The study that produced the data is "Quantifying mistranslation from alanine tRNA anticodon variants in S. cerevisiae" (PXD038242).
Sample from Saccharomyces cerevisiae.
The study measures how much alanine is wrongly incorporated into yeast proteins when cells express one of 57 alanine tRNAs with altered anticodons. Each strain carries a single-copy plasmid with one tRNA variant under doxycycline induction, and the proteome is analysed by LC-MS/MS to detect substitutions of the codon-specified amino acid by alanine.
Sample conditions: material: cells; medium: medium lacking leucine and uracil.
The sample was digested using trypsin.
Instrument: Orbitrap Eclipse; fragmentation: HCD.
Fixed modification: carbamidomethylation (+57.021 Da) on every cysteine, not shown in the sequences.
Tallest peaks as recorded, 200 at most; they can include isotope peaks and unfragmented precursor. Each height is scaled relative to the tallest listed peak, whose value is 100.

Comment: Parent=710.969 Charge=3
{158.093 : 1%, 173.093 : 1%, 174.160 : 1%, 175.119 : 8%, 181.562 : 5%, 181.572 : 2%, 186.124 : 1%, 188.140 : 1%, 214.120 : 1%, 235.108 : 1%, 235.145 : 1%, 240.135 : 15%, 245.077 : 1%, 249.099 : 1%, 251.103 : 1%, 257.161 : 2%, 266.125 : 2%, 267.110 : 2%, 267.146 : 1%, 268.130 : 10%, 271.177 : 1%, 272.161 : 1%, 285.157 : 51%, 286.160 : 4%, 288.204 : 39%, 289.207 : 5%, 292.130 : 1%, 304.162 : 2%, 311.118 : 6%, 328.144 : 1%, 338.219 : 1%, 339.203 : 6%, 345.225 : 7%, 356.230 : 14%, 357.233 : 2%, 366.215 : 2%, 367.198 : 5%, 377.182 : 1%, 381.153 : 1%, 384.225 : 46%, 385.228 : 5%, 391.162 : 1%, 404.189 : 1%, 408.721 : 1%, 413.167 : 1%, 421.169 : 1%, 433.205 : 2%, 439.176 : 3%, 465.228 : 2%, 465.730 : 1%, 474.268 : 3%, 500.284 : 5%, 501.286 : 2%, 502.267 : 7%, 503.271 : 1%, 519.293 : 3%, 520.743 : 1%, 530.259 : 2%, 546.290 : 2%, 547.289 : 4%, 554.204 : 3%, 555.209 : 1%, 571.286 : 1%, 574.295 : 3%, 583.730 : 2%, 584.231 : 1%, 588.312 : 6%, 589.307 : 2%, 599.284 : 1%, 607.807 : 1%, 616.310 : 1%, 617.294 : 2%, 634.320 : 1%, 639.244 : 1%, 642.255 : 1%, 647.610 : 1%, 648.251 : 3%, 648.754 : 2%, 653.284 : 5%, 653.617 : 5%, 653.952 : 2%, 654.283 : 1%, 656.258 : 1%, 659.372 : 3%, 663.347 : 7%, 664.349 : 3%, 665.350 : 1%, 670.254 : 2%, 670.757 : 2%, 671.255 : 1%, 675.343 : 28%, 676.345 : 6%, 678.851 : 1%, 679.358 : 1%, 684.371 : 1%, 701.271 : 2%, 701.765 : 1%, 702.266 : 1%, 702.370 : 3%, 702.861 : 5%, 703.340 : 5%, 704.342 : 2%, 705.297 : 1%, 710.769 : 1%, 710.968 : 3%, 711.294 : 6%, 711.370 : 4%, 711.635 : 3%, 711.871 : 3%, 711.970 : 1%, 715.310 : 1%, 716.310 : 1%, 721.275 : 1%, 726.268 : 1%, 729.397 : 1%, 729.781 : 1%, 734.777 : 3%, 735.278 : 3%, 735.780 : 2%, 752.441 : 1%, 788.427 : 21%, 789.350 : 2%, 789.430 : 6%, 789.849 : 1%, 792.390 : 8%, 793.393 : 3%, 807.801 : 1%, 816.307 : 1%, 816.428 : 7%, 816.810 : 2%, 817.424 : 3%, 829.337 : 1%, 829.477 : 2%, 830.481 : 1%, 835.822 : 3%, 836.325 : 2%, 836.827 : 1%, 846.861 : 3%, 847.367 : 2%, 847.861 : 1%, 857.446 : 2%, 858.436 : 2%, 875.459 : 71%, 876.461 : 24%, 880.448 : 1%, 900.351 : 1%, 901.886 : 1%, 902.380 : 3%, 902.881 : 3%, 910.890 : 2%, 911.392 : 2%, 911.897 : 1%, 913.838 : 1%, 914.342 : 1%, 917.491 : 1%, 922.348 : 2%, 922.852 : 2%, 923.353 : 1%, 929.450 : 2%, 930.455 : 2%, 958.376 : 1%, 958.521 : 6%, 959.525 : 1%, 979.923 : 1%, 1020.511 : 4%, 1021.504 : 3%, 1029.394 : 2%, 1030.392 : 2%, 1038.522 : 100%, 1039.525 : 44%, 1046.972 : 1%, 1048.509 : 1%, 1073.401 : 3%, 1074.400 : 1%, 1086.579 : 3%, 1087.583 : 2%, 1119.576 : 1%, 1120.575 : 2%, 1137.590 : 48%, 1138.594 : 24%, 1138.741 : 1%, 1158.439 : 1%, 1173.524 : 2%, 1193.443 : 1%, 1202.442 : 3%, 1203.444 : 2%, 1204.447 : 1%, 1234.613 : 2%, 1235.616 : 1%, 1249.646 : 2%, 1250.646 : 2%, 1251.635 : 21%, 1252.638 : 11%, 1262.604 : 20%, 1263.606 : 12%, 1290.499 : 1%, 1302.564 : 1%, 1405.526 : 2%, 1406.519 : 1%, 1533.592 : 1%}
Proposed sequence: (ac)-MHQDFQEDEHEYPDIR
Match probability: 99%
Lower-ranked matches: none close
Calculated monoisotopic mass: 2129.8749 Da
Explained intensity: 18%
Backbone bonds with an ion: 14 of 15
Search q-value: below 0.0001
Taxon: Saccharomyces cerevisiae
Precursor neutral mass: 2129.885 Da
Stretches of unproven order: P13-D14
Peaks accounted for: 175.119 y1, 288.204 y2, 500.284 y4, 663.347 y5, 792.390 y6, 929.450 y7, 465.228 y7 2+, 1173.524 y9, 1302.564 y10, 789.350 y12 2+, 846.861 y13 2+, 910.890 y14 2+, 653.284 y15 3+, 311.118 b2, 439.176 b3, 554.204 b4, 701.271 b5, 829.337 b6, 958.376 b7, 1073.401 b8, 1202.442 b9, 670.254 b10 2+, 734.777 b11 2+, 816.307 b12 2+, 922.348 b14 2+, 158.093 y1-NH3, 271.177 y2-NH3, 520.743 y8-H2O 2+, 901.886 y14-H2O 2+, 902.380 y14-NH3 2+, 421.169 b3-H2O, 726.268 b11-NH3 2+, 807.801 b12-NH3 2+, 913.838 b14-NH3 2+, 705.297 prec-NH3 3+, 710.968 prec 3+, 289.207 y2 13C, 465.730 y7 2+ 13C, 501.286 y4 13C, 555.209 b4 13C, 653.617 y15 3+ 13C, 653.952 y15 3+ 13C2, 654.283 y15 3+ 13C3, 664.349 y5 13C, 665.350 y5 13C2, 670.757 b10 2+ 13C, 671.255 b10 2+ 13C2, 735.278 b11 2+ 13C, 735.780 b11 2+ 13C2, 789.849 y12 2+ 13C, 793.393 y6 13C, 847.367 y13 2+ 13C, 847.861 y13 2+ 13C2, 902.881 y14-NH3 2+ 13C, 911.392 y14 2+ 13C, 911.897 y14 2+ 13C2, 914.342 b14-NH3 2+ 13C, 922.852 b14 2+ 13C, 923.353 b14 2+ 13C2, 930.455 y7 13C, 1074.400 b8 13C, 1203.444 b9 13C, 1204.447 b9 13C2